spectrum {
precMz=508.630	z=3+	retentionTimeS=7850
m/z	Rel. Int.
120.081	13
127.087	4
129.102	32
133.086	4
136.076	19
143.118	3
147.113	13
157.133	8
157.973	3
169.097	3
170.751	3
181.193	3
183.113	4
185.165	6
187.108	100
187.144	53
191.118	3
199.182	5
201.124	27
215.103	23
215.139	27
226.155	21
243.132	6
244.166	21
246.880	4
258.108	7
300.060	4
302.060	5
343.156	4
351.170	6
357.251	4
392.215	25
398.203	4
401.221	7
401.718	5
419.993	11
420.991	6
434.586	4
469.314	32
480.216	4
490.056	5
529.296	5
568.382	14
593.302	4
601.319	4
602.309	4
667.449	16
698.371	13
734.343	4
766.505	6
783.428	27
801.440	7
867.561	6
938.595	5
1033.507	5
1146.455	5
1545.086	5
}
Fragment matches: 147.11 y1+ | 244.17 y2+ | 469.31 y4+ | 568.38 y5+ | 667.45 y6+ | 766.51 y7+ | 867.56 y8+ | 938.60 y9+ | 215.10 b2+ | 343.16 b3+ | 129.10 y1-H2O+ | 226.16 y2-H2O+ | 187.11 a2+
Possible identities:
1. DVQEIATVVVPKPK picked at isotope +1 0.80
2. DVQ[Deamidated]EIATVVVPKPK 0.10
Protein: Protein LLP homolog (LLPH, Q9BRT6)
Position in protein: 43-56
Precursor neutral mass: 1522.868 Da (M+1 peak)

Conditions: The sample derives from Homo sapiens. Recorded for this sample: material: cord blood-derived erythroid cells; fraction: SCX fraction 1; method: Q Exactive, label-free. For digestion, trypsin was used. Peptides were fragmented with HCD.